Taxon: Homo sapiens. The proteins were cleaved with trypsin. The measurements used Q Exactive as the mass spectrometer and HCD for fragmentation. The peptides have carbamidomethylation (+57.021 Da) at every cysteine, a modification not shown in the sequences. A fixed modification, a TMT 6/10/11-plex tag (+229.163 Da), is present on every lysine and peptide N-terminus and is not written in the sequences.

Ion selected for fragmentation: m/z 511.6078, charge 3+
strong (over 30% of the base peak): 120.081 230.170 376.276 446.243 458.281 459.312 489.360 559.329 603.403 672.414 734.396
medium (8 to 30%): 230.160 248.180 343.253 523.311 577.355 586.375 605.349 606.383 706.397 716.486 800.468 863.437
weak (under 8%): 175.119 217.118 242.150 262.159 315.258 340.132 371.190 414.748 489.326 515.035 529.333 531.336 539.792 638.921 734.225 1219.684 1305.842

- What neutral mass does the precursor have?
  From (m/z − 1.00728) × 3 we get 1531.802 Da.

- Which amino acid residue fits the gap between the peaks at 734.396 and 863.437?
  Subtraction gives 129.041, which matches the residue mass of glutamate (E) (129.043).

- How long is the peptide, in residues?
  Number of residues: 8.

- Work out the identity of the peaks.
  {"imm. F": 120.081, "y(2)-CH4SO++": 230.160, "whole tag": 230.170, "y(2)++": 262.159, "a(1)+": 315.258, "b(1)+": 343.253, "y(1)+": 376.276, "b(2)+": 458.281, "y(2)-CH4SO+": 459.312, "y(2)+": 523.311, "a(3)+": 577.355, "b(3)+": 605.349, "y(3)-CH4SO+": 606.383, "a(4)+": 706.397, "b(4)+": 734.396, "b(5)+": 863.437}

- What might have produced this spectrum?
  LDFEEFM[+15.9949]K
Confidence: high

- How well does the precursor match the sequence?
  From the calculated m/z, 511.6072, an error of +1.1 ppm follows.